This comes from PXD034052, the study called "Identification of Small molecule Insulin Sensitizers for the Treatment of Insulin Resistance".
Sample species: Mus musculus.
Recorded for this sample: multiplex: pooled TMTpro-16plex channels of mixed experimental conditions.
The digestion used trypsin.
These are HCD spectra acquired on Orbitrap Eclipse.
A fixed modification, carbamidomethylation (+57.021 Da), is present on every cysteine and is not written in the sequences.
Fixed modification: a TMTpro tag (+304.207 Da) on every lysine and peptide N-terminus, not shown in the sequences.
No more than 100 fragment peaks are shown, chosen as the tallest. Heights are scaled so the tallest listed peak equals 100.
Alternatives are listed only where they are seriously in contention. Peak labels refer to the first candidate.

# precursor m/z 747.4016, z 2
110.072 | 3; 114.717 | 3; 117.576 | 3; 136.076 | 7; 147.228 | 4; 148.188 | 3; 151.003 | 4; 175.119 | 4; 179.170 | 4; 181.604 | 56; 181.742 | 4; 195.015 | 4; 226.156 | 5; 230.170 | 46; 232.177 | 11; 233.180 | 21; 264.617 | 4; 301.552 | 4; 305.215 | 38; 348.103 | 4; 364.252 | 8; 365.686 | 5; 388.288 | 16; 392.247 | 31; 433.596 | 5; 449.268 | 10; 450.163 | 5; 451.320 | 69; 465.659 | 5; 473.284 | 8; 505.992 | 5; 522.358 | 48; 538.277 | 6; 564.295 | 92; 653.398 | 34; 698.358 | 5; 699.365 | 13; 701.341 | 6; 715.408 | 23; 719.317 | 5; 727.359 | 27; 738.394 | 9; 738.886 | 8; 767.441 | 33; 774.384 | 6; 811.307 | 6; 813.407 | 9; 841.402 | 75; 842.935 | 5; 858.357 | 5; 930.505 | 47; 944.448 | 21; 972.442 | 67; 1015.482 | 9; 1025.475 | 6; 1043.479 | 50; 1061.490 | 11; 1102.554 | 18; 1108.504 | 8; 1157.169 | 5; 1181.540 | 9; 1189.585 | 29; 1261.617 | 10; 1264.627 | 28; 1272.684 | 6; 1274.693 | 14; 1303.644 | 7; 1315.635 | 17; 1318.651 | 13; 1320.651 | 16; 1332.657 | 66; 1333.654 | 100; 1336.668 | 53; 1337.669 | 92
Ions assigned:
451.320	y1
522.358	y2
653.398	y3
767.441	y4
930.505	y5
1102.554	y7
392.247	b1
449.268	b2
564.295	b3
727.359	b4
841.402	b5
972.442	b6
1043.479	b7
1025.475	b7-H2O
364.252	a1
699.365	a4
813.407	a5
944.448	a6
1015.482	a7
738.394	precursor-H2O++
738.886	precursor-NH3++
450.163	int(GDYN)
136.076	imm. Y
305.215	intact tag
Likeliest peptide: SGDYNMAK
Certainty: 99%
PTMs: only the fixed ones; Molecular formula: C52[13C]14H106N12[15N]4O20S; Calculated mass: 1492.7841 Da; Matched intensity: 48%; Cleavages seen: 7 of 7; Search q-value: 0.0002; Peptide ends: one end was not made by the enzyme; Stretches of unproven order: none